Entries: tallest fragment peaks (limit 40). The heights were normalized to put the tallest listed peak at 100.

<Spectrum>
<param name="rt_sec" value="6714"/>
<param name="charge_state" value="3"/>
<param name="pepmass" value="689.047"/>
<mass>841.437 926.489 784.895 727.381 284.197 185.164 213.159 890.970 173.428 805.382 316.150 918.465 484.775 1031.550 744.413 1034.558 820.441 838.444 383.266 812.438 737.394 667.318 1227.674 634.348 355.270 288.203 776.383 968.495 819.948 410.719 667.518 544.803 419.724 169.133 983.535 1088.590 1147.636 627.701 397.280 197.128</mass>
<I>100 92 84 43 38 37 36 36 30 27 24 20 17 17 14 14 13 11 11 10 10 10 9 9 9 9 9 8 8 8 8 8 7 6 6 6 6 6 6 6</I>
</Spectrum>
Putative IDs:
* PALGVGAGNTPVIIDETAEIK | 70%
* anything else | 30%
Observed mass: 2064.119 Da
Peak assignments:
y7: 805.38
y8: 918.47
y9: 1031.55
b12: 1034.56
b10-H2O: 820.44
b10: 838.44
b9: 737.39
y11: 1227.67
b13: 1147.64

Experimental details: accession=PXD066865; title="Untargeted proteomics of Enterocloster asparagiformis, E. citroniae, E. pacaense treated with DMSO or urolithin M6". Sample conditions: material: cell lysate; treatment: vehicle (DMSO); time: 4 h. Proteins were subjected to digestion with trypsin. Spectrometer: Orbitrap Fusion.